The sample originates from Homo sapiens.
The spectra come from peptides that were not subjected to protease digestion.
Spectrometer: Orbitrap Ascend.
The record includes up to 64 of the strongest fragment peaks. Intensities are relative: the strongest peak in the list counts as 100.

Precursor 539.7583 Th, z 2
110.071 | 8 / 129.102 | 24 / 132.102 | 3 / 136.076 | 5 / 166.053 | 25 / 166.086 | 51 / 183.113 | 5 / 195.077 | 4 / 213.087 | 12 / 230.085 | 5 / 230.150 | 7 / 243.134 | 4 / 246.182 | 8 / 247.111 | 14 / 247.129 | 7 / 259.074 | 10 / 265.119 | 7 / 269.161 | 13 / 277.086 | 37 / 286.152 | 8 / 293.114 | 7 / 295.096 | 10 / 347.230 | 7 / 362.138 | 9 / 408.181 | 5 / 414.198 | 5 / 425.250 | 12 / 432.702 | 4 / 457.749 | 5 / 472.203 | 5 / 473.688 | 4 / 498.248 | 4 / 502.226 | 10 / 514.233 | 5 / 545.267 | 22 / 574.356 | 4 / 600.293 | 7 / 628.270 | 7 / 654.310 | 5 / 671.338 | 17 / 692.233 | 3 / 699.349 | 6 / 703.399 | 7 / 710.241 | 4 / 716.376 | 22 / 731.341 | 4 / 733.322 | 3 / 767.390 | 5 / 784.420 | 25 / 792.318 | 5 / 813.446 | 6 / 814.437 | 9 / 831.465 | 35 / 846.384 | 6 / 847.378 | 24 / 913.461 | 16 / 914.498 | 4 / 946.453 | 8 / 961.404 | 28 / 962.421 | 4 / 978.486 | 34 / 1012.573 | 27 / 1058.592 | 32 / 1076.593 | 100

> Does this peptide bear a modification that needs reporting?
Yes. What should be reported: oxidation on M9.

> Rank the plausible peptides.
* KEDINAIEM(+15.99)	probable, 95%

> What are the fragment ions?
277.09 = y2-18, 784.42 = b7, 166.05 = y1, 671.34 = b6, 913.46 = b8, 295.10 = y2, 230.15 = a2, 600.29 = b5, 654.31 = b6-17, 408.18 = y3, 767.39 = b7-17

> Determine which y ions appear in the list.
y1, y2 and y3.